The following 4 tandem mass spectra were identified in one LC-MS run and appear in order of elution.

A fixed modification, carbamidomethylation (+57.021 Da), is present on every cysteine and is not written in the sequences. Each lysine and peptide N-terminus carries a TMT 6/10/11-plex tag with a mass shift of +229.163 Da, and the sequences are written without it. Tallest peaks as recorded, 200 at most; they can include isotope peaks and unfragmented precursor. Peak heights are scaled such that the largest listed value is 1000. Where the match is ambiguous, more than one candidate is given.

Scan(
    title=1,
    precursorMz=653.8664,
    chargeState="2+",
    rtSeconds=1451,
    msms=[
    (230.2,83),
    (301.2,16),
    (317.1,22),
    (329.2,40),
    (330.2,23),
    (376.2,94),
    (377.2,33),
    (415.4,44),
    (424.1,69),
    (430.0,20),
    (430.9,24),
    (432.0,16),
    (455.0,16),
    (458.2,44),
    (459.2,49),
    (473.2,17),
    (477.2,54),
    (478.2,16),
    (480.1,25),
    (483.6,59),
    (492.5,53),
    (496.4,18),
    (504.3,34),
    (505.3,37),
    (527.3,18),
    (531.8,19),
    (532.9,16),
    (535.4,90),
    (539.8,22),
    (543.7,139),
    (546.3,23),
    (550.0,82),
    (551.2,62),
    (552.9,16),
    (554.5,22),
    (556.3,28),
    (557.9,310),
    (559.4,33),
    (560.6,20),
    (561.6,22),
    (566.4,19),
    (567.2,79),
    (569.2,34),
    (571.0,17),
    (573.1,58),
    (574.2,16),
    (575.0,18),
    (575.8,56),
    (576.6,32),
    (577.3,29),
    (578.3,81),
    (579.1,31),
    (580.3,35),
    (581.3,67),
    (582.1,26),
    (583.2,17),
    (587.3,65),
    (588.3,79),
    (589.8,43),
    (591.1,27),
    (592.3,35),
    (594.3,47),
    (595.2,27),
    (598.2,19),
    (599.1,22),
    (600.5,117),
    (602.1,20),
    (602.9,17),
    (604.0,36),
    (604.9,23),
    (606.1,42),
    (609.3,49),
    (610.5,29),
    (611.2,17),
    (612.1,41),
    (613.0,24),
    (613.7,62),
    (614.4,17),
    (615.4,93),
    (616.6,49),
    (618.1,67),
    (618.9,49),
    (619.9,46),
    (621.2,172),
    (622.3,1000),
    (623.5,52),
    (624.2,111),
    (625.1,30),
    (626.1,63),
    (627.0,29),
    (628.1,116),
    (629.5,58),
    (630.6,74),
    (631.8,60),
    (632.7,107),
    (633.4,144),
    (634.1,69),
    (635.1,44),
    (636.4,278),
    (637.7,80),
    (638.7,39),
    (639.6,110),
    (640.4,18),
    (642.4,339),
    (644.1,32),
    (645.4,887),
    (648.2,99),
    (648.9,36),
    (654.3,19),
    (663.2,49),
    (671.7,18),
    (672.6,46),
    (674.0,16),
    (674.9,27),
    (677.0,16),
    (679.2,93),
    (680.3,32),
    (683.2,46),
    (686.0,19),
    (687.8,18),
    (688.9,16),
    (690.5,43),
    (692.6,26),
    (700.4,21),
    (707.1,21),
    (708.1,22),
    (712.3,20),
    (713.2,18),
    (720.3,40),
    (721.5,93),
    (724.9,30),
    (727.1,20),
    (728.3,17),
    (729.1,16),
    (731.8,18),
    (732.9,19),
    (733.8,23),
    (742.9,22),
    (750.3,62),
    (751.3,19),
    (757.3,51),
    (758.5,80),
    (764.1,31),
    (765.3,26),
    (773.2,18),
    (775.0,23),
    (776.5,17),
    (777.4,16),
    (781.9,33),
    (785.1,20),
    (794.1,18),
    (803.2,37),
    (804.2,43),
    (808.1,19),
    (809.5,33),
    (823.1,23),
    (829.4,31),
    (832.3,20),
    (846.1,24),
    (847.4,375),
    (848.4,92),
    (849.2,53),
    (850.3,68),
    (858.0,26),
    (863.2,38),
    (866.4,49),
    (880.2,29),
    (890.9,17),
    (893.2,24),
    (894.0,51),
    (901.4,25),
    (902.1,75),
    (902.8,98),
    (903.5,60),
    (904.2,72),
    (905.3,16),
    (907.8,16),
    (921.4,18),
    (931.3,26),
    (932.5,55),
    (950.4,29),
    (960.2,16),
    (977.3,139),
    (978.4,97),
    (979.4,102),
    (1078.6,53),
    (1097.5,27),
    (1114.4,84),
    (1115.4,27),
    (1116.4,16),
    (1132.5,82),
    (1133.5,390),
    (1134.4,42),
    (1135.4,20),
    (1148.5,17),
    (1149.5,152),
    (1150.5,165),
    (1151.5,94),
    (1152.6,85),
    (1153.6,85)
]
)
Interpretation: VEESEQK, 90%
Matched peaks: 329.2: b1, 376.2: y1, 377.2: y1 13C, 458.2: b2, 504.3: y2, 559.4: a3, 587.3: b3, 615.4: y3-H2O, 633.4: y3, 931.3: b6

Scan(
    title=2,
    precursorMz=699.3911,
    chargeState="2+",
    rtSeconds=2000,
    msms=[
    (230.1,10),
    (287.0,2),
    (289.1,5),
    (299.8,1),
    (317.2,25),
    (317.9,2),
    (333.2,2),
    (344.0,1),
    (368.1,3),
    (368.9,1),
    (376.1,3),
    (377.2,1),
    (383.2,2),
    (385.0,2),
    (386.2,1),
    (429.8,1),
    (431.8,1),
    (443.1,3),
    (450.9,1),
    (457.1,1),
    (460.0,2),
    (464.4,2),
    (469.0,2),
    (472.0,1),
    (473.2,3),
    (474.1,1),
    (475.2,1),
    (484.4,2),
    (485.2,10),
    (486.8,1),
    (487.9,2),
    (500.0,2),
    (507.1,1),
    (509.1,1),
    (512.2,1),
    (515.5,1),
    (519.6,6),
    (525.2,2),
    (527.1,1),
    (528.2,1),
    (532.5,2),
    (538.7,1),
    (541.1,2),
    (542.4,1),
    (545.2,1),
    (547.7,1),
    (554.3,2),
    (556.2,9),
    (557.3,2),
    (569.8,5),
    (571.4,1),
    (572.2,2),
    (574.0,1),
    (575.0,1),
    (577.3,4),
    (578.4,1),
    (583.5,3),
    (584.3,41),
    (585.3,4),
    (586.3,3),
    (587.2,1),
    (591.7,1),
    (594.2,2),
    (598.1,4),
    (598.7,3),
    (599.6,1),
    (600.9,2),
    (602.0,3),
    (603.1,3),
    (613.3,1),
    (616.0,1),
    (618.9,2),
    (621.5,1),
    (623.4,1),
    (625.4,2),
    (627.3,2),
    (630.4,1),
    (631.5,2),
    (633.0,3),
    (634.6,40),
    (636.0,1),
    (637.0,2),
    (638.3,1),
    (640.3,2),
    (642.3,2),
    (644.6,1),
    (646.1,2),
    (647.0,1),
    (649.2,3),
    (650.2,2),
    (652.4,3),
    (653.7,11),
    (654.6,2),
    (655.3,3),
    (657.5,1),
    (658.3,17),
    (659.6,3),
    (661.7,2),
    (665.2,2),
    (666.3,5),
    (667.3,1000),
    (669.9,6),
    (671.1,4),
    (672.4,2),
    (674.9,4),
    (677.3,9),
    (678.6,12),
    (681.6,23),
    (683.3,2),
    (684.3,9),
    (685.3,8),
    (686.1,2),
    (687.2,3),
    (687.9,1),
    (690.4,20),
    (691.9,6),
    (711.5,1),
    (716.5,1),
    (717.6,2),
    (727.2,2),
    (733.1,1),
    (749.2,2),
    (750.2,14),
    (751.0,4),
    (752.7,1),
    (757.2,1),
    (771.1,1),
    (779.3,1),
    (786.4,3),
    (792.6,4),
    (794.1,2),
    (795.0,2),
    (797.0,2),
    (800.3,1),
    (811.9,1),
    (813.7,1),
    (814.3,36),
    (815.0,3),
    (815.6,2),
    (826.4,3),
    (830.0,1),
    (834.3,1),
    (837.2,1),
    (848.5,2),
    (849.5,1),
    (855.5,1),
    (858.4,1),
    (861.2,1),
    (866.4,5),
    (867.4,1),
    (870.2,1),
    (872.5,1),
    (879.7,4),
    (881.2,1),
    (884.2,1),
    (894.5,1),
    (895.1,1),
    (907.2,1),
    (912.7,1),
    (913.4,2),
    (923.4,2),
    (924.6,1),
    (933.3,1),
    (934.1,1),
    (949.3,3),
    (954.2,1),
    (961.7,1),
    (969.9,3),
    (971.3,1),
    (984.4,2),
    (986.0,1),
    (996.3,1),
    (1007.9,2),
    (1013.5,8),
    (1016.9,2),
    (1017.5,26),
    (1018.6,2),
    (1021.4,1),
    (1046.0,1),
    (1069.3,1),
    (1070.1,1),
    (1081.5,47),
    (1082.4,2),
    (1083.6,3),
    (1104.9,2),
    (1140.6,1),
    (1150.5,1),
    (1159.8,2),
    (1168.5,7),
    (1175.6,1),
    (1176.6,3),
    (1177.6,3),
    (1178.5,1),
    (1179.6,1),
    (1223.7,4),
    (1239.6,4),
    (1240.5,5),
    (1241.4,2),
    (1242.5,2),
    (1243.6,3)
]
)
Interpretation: SPAVPGGAM(ox)PIR, 90%
Matched peaks: 317.2: b1, 584.3: b4, 585.3: b4 13C, 690.4: precursor-H2O 2+, 814.3: y8, 1081.5: y11, 1082.4: y11 13C

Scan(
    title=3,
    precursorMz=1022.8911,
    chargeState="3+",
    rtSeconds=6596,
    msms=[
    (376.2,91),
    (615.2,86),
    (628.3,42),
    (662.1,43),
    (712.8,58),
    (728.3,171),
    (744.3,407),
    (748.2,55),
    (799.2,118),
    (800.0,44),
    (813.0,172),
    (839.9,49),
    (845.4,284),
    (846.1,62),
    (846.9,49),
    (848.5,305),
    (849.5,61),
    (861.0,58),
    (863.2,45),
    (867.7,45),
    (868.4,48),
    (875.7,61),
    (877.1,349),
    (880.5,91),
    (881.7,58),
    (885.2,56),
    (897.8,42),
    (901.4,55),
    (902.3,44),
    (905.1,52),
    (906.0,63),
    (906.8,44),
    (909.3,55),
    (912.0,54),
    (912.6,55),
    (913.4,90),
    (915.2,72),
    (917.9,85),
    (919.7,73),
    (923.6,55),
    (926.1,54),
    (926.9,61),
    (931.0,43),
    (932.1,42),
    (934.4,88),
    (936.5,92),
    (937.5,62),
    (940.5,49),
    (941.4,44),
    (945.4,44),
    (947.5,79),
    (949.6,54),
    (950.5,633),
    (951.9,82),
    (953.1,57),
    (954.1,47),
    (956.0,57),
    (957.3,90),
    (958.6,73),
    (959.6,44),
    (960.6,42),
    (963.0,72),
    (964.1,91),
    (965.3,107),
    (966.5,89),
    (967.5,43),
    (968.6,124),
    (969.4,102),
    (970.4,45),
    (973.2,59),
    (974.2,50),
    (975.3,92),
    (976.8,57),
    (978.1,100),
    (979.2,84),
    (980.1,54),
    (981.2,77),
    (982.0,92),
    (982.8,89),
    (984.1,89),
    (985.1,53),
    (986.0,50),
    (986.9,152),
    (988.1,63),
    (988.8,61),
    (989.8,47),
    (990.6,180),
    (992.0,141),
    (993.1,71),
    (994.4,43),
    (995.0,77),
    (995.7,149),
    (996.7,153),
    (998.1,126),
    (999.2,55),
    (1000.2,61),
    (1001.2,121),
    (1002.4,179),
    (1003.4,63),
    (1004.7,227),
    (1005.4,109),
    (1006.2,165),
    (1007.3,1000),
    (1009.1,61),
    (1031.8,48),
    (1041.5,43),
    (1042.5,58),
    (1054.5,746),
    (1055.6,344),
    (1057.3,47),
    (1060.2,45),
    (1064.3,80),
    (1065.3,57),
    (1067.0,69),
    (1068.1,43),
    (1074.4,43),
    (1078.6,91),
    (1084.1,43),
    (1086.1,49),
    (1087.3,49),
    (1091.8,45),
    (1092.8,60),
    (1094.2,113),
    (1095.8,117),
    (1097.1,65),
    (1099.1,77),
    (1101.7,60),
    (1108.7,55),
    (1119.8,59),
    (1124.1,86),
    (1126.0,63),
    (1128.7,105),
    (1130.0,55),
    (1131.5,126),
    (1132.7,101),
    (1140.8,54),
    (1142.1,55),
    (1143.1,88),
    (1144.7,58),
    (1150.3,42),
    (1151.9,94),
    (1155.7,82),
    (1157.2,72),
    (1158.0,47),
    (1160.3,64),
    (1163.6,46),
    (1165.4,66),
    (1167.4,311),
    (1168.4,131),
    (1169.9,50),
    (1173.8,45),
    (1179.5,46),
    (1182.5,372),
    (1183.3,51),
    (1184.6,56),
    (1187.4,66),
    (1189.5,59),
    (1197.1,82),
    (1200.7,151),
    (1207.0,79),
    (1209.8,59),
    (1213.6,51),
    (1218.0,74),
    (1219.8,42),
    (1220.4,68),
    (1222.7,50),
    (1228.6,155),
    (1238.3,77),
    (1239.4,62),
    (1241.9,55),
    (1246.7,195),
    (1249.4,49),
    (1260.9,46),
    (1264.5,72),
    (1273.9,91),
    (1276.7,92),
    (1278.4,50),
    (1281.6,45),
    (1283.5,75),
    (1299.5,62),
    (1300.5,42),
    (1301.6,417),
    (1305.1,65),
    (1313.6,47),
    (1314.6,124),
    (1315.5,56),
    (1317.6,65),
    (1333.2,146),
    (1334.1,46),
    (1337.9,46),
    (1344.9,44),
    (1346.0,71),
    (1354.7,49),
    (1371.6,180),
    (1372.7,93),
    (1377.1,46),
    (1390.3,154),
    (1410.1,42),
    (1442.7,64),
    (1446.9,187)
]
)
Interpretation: GHAAPILYSVWAEAGFLPEAELLNLR, 99%
Matched peaks: 628.3: y5, 813.0: b13 2+ or y15-H2O 2+, 848.5: b14 2+, 877.1: b15 2+, 950.5: b16 2+, 957.3: y8, 998.1: b17-H2O 2+, 1007.3: b17 2+, 1054.5: y9, 1155.7: b20 2+, 1167.4: y10, 1168.4: y10 13C, 1276.7: b22 2+, 1314.6: y11, 1315.5: y11 13C, 1333.2: b23 2+, 1371.6: y12, 1372.7: y12 13C, 1390.3: b24 2+, 1442.7: y13, 1446.9: b25 2+

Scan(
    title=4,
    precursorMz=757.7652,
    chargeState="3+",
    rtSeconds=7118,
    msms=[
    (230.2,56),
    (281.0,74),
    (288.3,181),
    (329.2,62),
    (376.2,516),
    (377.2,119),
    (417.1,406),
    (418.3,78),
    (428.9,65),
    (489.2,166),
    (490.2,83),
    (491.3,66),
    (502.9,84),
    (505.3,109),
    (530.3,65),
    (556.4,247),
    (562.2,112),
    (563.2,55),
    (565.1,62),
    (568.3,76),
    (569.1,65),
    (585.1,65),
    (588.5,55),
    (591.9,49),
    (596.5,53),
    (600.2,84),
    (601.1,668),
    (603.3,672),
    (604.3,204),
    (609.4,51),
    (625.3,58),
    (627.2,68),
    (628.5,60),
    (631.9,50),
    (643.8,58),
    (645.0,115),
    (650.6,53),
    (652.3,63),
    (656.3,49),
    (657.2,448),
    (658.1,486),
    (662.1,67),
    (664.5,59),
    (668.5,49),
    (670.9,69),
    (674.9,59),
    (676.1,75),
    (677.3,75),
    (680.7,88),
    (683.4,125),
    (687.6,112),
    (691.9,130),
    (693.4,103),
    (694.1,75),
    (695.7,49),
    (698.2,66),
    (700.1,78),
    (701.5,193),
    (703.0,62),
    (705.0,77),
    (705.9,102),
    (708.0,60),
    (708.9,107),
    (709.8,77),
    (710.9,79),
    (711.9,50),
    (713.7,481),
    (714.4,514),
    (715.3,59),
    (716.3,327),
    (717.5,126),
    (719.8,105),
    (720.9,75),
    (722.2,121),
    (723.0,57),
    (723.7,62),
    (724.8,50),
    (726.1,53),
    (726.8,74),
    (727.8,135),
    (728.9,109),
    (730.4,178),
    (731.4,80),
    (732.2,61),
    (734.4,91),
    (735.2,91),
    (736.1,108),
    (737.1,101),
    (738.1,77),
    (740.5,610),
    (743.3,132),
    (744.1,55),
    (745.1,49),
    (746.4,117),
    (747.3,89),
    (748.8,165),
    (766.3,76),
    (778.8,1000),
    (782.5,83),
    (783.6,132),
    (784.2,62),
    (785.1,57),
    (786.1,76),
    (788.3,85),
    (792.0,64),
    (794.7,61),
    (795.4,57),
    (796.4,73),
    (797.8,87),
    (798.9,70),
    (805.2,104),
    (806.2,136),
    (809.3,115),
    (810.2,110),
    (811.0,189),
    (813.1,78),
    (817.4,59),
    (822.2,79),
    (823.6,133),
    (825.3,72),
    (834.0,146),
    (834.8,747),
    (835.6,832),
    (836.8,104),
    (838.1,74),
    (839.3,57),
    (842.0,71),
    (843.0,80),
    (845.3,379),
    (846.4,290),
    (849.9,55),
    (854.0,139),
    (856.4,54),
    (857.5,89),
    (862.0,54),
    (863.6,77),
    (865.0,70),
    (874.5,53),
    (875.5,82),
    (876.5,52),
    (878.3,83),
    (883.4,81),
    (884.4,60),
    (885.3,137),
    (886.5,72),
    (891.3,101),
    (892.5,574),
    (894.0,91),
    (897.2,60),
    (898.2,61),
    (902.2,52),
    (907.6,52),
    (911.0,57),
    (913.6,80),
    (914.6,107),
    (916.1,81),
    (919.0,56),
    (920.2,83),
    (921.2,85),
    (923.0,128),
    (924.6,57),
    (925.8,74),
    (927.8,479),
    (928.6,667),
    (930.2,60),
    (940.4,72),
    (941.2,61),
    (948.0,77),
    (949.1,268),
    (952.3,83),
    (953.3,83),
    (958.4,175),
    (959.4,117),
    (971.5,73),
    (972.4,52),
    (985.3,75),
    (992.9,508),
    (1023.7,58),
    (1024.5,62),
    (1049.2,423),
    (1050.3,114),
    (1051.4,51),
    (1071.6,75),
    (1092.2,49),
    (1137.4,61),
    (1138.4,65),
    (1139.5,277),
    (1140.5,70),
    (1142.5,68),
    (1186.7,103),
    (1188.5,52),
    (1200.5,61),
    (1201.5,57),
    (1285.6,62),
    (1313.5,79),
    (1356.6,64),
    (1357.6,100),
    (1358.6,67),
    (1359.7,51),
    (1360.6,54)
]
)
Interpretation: LAVLSEESAALLELWELR, 90%
Matched peaks: 417.1: y3, 418.3: y3 13C, 601.1: b10 2+, 603.3: y4, 604.3: y4 13C, 657.2: b11 2+, 713.7: b12 2+, 716.3: y5, 778.8: b13 2+, 823.6: y14 2+, 834.8: b14 2+, 845.3: y6, 927.8: b15 2+, 958.4: y7, 959.4: y7 13C, 971.5: b7, 972.4: b7 13C, 992.9: b16 2+, 1049.2: b17 2+, 1071.6: y8, 1142.5: y9

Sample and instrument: The biological material was derived from Sus scrofa domesticus. Conditions of this sample: material: lung tissue; tmt mix: control and hydrogen sulfide inhalation lung samples; fraction: fraction 4. The digest was prepared with trypsin. Data were collected with CID fragmentation on Orbitrap Fusion Lumos. MS2 resolution: low (0.5 m/z tolerance).